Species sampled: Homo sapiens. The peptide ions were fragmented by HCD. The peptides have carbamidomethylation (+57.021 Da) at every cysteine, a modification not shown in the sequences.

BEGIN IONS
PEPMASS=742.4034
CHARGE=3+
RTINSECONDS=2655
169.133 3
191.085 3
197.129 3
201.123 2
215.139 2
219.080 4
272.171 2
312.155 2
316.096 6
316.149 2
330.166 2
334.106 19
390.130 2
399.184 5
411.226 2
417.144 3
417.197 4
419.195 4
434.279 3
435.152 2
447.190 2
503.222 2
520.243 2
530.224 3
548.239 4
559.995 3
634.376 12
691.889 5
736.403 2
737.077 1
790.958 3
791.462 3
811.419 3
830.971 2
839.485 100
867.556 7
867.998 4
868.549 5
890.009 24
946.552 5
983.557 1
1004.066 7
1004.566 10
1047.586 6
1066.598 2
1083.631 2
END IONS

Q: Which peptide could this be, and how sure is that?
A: MSDLTPVVDAITDALLAARPR (99%)

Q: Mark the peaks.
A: 839.485 y16^2; 890.009 y17^2; 334.106 b3; 634.376 y12^2; 1004.566 y19^2 M+1; 1004.066 y19^2; 867.556 y8; 1047.586 y20^2; 316.096 b3-H2O; 946.552 y18^2; 691.889 y13^2; 419.195 a4; 548.239 b5; 219.080 b2; 417.197 internal-SDLT; 191.085 a2; 197.129 internal-PV; 530.224 b5-H2O; 791.462 y15^2 M+1; 790.958 y15^2; 169.133 internal-PV-CO; 434.279 y8^2; 447.190 b4; 1066.598 y10-NH3; 520.243 a5; 1083.631 y10; 411.226 internal-PVVD; 330.166 internal-DLT; 316.149 internal-SDL; 830.971 y16-NH3^2; 312.155 internal-DLT-H2O; 272.171 y2; 736.403 parent-H2O^3; 215.139 internal-LT

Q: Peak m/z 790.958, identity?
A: The peak at m/z 790.958 belongs to y15^2, i.e. the last 15 residues (VVDAITDALLAARPR), charge 2+.